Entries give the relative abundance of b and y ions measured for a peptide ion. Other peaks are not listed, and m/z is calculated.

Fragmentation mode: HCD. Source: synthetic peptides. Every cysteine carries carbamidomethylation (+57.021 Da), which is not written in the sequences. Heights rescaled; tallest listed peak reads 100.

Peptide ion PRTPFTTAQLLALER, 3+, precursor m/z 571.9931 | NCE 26
MZ:175.119, rel_int:6, label:y1
MZ:254.161, rel_int:2, label:b2
MZ:300.169, rel_int:2, label:b5²⁺
MZ:301.187, rel_int:6, label:y5²⁺
MZ:304.162, rel_int:9, label:y2
MZ:350.692, rel_int:7, label:b6²⁺
MZ:355.209, rel_int:2, label:b3
MZ:357.729, rel_int:4, label:y6²⁺
MZ:401.216, rel_int:13, label:b7²⁺
MZ:417.246, rel_int:29, label:y3
MZ:421.758, rel_int:5, label:y7²⁺
MZ:436.735, rel_int:12, label:b8²⁺
MZ:457.277, rel_int:2, label:y8²⁺
MZ:488.283, rel_int:82, label:y4
MZ:500.764, rel_int:73, label:b9²⁺
MZ:507.801, rel_int:1, label:y9²⁺
MZ:557.306, rel_int:52, label:b10²⁺
MZ:599.330, rel_int:11, label:b5
MZ:601.367, rel_int:100, label:y5
MZ:613.848, rel_int:12, label:b11²⁺
MZ:631.859, rel_int:1, label:y11²⁺
MZ:649.367, rel_int:6, label:b12²⁺
MZ:680.385, rel_int:1, label:y12²⁺
MZ:700.378, rel_int:15, label:b6
MZ:705.909, rel_int:1, label:b13²⁺
MZ:714.451, rel_int:52, label:y6
MZ:730.909, rel_int:1, label:y13²⁺
MZ:770.430, rel_int:1, label:b14²⁺
MZ:801.425, rel_int:13, label:b7
MZ:842.509, rel_int:34, label:y7
MZ:872.462, rel_int:16, label:b8
MZ:913.547, rel_int:8, label:y8
MZ:1000.521, rel_int:21, label:b9
MZ:1014.594, rel_int:3, label:y9
MZ:1113.605, rel_int:6, label:b10
MZ:1115.642, rel_int:1, label:y10
MZ:1226.689, rel_int:1, label:b11
MZ:1297.726, rel_int:1, label:b12

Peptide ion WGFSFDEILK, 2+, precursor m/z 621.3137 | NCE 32
MZ:147.113, rel_int:29, label:y1
MZ:244.108, rel_int:58, label:b2
MZ:260.197, rel_int:32, label:y2
MZ:373.281, rel_int:17, label:y3
MZ:391.176, rel_int:9, label:b3
MZ:478.208, rel_int:2, label:b4
MZ:502.324, rel_int:22, label:y4
MZ:617.350, rel_int:23, label:y5
MZ:764.419, rel_int:40, label:y6
MZ:851.451, rel_int:85, label:y7
MZ:998.519, rel_int:49, label:y8
MZ:1055.541, rel_int:100, label:y9
MZ:1095.515, rel_int:2, label:b9

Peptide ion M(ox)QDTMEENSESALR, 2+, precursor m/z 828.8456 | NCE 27
MZ:175.119, rel_int:31, label:y1
MZ:276.101, rel_int:51, label:b2
MZ:288.203, rel_int:14, label:y2
MZ:391.128, rel_int:41, label:b3
MZ:446.272, rel_int:33, label:y4
MZ:492.176, rel_int:33, label:b4
MZ:623.216, rel_int:16, label:b5
MZ:662.347, rel_int:22, label:y6
MZ:776.390, rel_int:43, label:y7
MZ:905.432, rel_int:68, label:y8
MZ:1034.475, rel_int:100, label:y9
MZ:1165.515, rel_int:65, label:y10
MZ:1266.563, rel_int:64, label:y11
MZ:1381.590, rel_int:77, label:y12

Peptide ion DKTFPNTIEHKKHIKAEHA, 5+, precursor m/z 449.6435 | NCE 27
MZ:173.092, rel_int:2, label:b3²⁺
MZ:227.114, rel_int:9, label:y2
MZ:244.129, rel_int:18, label:b2
MZ:278.148, rel_int:4, label:y5²⁺
MZ:295.153, rel_int:5, label:b5²⁺
MZ:334.690, rel_int:7, label:y6²⁺
MZ:345.177, rel_int:20, label:b3
MZ:352.174, rel_int:2, label:b6²⁺
MZ:356.156, rel_int:2, label:y3
MZ:400.232, rel_int:22, label:y10³⁺
MZ:402.698, rel_int:3, label:b7²⁺
MZ:403.219, rel_int:17, label:y7²⁺
MZ:427.194, rel_int:9, label:y4
MZ:443.246, rel_int:28, label:y11³⁺
MZ:467.267, rel_int:8, label:y8²⁺
MZ:480.941, rel_int:46, label:y12³⁺
MZ:492.245, rel_int:100, label:b4
MZ:514.623, rel_int:92, label:y13³⁺
MZ:526.279, rel_int:10, label:b13³⁺
MZ:531.314, rel_int:16, label:y9²⁺
MZ:552.637, rel_int:83, label:y14³⁺
MZ:555.289, rel_int:19, label:y5
MZ:584.988, rel_int:46, label:y15³⁺
MZ:589.298, rel_int:9, label:b5
MZ:599.844, rel_int:22, label:y10²⁺
MZ:664.365, rel_int:28, label:y11²⁺
MZ:668.373, rel_int:5, label:y6
MZ:703.341, rel_int:8, label:b6
MZ:720.907, rel_int:11, label:y12²⁺
MZ:771.431, rel_int:5, label:y13²⁺
MZ:805.432, rel_int:3, label:y7
MZ:828.452, rel_int:3, label:y14²⁺
MZ:933.526, rel_int:3, label:y8

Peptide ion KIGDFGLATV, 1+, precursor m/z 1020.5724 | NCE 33
MZ:219.134, rel_int:12, label:y2
MZ:242.186, rel_int:11, label:b2
MZ:290.171, rel_int:4, label:y3
MZ:299.208, rel_int:16, label:b3
MZ:414.235, rel_int:84, label:b4
MZ:607.345, rel_int:8, label:y6
MZ:618.325, rel_int:41, label:b6
MZ:731.409, rel_int:100, label:b7
MZ:779.393, rel_int:3, label:y8
MZ:802.446, rel_int:93, label:b8
MZ:903.493, rel_int:39, label:b9

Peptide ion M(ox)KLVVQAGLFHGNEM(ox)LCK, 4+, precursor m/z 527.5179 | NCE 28
MZ:147.113, rel_int:15, label:y1
MZ:276.138, rel_int:9, label:b2
MZ:294.183, rel_int:8, label:b5²⁺
MZ:307.143, rel_int:17, label:y2
MZ:358.212, rel_int:15, label:b6²⁺
MZ:389.222, rel_int:19, label:b3
MZ:393.731, rel_int:2, label:b7²⁺
MZ:420.228, rel_int:6, label:y3
MZ:464.885, rel_int:2, label:y12³⁺
MZ:488.290, rel_int:91, label:b4
MZ:502.718, rel_int:20, label:y8²⁺
MZ:567.263, rel_int:6, label:y4
MZ:576.252, rel_int:21, label:y9²⁺
MZ:587.359, rel_int:38, label:b5
MZ:632.794, rel_int:7, label:y10²⁺
MZ:661.305, rel_int:73, label:y11²⁺
MZ:696.824, rel_int:100, label:y12²⁺
MZ:715.417, rel_int:8, label:b6
MZ:760.853, rel_int:14, label:y13²⁺
MZ:810.387, rel_int:5, label:y14²⁺
MZ:867.370, rel_int:23, label:y7
MZ:1004.429, rel_int:9, label:y8

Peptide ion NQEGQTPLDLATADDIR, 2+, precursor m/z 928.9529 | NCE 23
MZ:175.119, rel_int:5, label:y1
MZ:243.109, rel_int:26, label:b2
MZ:288.203, rel_int:13, label:y2
MZ:372.151, rel_int:19, label:b3
MZ:403.230, rel_int:6, label:y3
MZ:429.173, rel_int:8, label:b4
MZ:518.257, rel_int:12, label:y4
MZ:557.231, rel_int:17, label:b5
MZ:589.294, rel_int:14, label:y5
MZ:600.317, rel_int:2, label:y11²⁺
MZ:650.841, rel_int:1, label:y12²⁺
MZ:658.279, rel_int:49, label:b6
MZ:690.342, rel_int:26, label:y6
MZ:743.381, rel_int:2, label:y14²⁺
MZ:761.379, rel_int:20, label:y7
MZ:807.902, rel_int:12, label:y15²⁺
MZ:868.416, rel_int:6, label:b8
MZ:871.931, rel_int:5, label:y16²⁺
MZ:874.463, rel_int:15, label:y8
MZ:983.443, rel_int:6, label:b9
MZ:989.490, rel_int:12, label:y9
MZ:1096.527, rel_int:6, label:b10
MZ:1102.574, rel_int:2, label:y10
MZ:1167.564, rel_int:7, label:b11
MZ:1199.627, rel_int:100, label:y11
MZ:1268.612, rel_int:3, label:b12
MZ:1300.674, rel_int:31, label:y12
MZ:1339.649, rel_int:2, label:b13
MZ:1428.733, rel_int:4, label:y13
MZ:1454.676, rel_int:2, label:b14
MZ:1485.754, rel_int:13, label:y14
MZ:1569.703, rel_int:3, label:b15
MZ:1614.797, rel_int:7, label:y15
MZ:1682.787, rel_int:1, label:b16